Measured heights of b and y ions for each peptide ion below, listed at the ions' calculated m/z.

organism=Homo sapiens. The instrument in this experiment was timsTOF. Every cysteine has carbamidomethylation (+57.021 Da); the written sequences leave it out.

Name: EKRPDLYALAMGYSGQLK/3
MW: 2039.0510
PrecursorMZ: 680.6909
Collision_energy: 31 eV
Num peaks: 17
258.14 48 b2
532.31 44 y5
543.80 100 b9^2
579.32 87 b10^2
644.84 64 b11^2
673.35 62 b12^2
695.37 42 y6
739.41 23 b6
752.39 24 y7
826.91 84 b15^2
883.43 32 y8
902.47 30 b7
947.48 22 b17^2
954.47 64 y9
973.51 50 b8
1067.56 54 y10
1086.59 58 b9

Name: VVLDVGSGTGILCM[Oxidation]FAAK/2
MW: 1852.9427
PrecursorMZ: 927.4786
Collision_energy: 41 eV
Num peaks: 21
289.19 100 y3
312.23 74 b3
427.26 70 b4
436.26 97 y4
526.32 38 b5
583.29 81 y5
583.34 45 b6
670.38 52 b7
743.32 43 y6
828.45 57 b9
856.41 88 y7
885.47 40 b10
969.49 53 y8
998.55 51 b11
1026.51 54 y9
1111.64 32 b12
1184.58 46 y11
1271.61 21 y12
1271.67 40 b13
1328.63 60 y13
1542.73 31 y15

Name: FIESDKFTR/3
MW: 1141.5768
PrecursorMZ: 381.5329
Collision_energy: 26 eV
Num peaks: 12
276.17 34 y2
276.17 47 y4^2
333.68 56 y5^2
377.20 41 y6^2
423.24 72 y3
441.72 18 y7^2
498.26 46 y8^2
551.33 44 y4
666.36 42 y5
720.36 16 b6
753.39 100 y6
882.43 19 y7

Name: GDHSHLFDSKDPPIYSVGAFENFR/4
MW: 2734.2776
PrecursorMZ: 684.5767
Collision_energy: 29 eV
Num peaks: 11
392.19 100 y6^2
420.70 44 y7^2
436.23 53 y3
712.34 56 y5
717.33 25 b13^2
773.87 68 b14^2
783.38 26 y6
840.40 44 y7
898.92 81 b16^2
939.47 37 y8
1026.50 19 y9

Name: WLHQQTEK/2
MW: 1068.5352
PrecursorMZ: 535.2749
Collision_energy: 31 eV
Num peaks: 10
300.17 24 b2
377.20 52 y3
437.23 34 b3
505.26 65 y4
633.32 54 y5
693.35 34 b5
770.38 100 y6
794.39 32 b6
883.46 20 y7
923.44 28 b7

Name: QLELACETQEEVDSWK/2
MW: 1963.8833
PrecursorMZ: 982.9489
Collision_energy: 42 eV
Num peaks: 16
371.19 87 b3
420.22 100 y3
484.28 67 b4
535.25 25 y4
555.31 61 b5
715.34 50 b6
763.36 17 y6
844.39 86 b7
892.40 23 y7
945.43 51 b8
1020.46 42 y8
1250.55 29 y10
1331.58 30 b11
1410.58 69 y11
1430.65 52 b12
1481.62 25 y12